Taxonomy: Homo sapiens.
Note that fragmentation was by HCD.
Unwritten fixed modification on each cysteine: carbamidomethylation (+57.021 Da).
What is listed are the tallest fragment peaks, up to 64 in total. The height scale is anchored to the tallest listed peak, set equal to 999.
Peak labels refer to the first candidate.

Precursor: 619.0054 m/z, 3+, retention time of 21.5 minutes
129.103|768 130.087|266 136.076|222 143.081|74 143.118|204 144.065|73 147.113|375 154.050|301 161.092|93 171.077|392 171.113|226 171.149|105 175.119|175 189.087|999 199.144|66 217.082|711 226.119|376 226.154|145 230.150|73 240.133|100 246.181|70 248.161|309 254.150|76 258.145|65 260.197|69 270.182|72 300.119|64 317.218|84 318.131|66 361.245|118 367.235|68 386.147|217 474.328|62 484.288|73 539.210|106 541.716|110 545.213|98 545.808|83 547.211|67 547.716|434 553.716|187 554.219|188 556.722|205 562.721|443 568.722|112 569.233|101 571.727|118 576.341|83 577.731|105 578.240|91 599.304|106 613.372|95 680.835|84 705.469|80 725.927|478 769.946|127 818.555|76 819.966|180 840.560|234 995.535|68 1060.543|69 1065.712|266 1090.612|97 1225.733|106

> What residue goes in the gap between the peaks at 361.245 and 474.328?
With a residue mass of 113.084, leucine or isoleucine (L/I) matches the gap of 113.083.

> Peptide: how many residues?
17 residues in total.

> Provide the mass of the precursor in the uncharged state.
It is 1853.994 Da, since (m/z − 1.00728) × 3 gives that value.

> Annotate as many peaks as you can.
mz,ion
129.10,y1-H2O
130.09,y1-NH3
147.11,y1
189.09,a2
217.08,b2
230.15,y2-H2O
248.16,y2
254.15,int(PGV)
270.18,int(GVI)
300.12,b3-H2O
318.13,b3
361.25,y3
367.24,int(PGVI)
386.15,int(PQC)
474.33,y4
613.37,y11++
725.93,y13++
819.97,y15++
840.56,y8
1065.71,y10
1225.73,y11

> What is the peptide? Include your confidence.
SETSPQCPKPGVILLTK [near certain]

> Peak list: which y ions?
y1, y2, y3, y4, y8, y10, y11, y13 and y15.